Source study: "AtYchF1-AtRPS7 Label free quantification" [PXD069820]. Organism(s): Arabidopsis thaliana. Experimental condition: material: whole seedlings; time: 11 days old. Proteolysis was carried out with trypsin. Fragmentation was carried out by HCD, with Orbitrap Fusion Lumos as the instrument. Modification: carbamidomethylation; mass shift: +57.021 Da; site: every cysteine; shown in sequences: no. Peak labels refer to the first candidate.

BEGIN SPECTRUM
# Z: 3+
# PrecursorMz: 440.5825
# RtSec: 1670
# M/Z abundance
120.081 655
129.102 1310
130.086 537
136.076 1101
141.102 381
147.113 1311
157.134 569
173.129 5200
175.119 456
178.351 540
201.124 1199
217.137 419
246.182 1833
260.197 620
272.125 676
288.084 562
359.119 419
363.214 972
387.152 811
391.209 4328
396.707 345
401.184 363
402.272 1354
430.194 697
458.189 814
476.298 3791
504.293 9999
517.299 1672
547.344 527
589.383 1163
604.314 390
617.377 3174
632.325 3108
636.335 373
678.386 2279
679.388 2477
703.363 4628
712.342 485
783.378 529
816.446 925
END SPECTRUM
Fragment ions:
129.102: y1-H2O
130.086: y1-NH3
136.076: immonium Y
147.113: y1
173.129: y3++
246.182: y2
272.125: int. DGV
288.084: int. DDG
359.119: int. ADDG
363.214: a3
387.152: int. DDGV
391.209: b3
402.272: y4
476.298: a4
504.293: b4
517.299: y5
589.383: a5
617.377: b5
632.325: y6
703.363: y7
816.446: y8
Best match: RYAILADDGVVK (0.99)
PTMs: none; Chemical formula: C59H98N16O18; Calculated monoisotopic mass: 1318.7245 Da; Mass error: +0.9 ppm; Share of listed intensity explained: 78%; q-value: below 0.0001; Observed mass: 1318.726 Da